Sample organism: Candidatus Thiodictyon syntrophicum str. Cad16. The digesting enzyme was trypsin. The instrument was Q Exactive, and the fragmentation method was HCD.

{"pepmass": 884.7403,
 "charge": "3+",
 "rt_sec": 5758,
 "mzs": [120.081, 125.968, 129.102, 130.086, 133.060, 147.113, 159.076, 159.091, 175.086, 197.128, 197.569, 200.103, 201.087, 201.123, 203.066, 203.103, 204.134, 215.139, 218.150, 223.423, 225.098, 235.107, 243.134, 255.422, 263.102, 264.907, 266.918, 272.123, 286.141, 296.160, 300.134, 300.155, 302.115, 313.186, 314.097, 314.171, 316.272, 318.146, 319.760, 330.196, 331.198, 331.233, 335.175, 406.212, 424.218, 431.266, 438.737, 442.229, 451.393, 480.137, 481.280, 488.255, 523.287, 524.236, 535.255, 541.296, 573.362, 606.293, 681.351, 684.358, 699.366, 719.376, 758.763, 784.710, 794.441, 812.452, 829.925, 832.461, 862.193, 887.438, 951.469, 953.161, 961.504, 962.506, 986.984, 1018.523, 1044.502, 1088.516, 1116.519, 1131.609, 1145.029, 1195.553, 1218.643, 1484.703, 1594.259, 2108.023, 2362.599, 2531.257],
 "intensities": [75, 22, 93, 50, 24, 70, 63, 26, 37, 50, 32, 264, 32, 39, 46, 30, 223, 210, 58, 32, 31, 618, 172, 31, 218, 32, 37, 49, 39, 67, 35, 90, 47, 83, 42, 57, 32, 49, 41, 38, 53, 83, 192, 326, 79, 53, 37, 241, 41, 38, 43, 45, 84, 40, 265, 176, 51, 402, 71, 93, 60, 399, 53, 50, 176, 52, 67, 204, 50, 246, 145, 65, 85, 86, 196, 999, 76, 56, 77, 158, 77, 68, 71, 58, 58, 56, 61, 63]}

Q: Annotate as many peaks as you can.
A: 147.113 is y1 +K; 218.150 is y2 +A; 331.233 is y3 +L; 573.362 is y5 +EL; 829.925 is y14 2+; 887.438 is y15 2+ +D; 951.469 is y16 2+ +Q; 986.984 is y17 2+ +A; 1044.502 is y18 2+ +D; 1116.519 is y20 2+ +GS; 1145.029 is y21 2+ +G; 1195.553 is y22 2+ +T; 263.102 is b2 +DF; 129.102 is y1-H2O; 130.086 is y1-NH3; 201.123 is y2-NH3; 235.107 is a2; 120.081 is immonium F; 159.091 is immonium W

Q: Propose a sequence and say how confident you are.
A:
#1 DFTGGSDAQDWADAEREIDELLAK (0.99)

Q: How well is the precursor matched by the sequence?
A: Theoretical m/z = 884.7402, thus error = +0.1 ppm.

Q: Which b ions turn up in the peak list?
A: b2.

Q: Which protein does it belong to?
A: DUF2934 domain-containing protein (THSYN_28270, A0A2K8UFZ6), residues 148 to 171.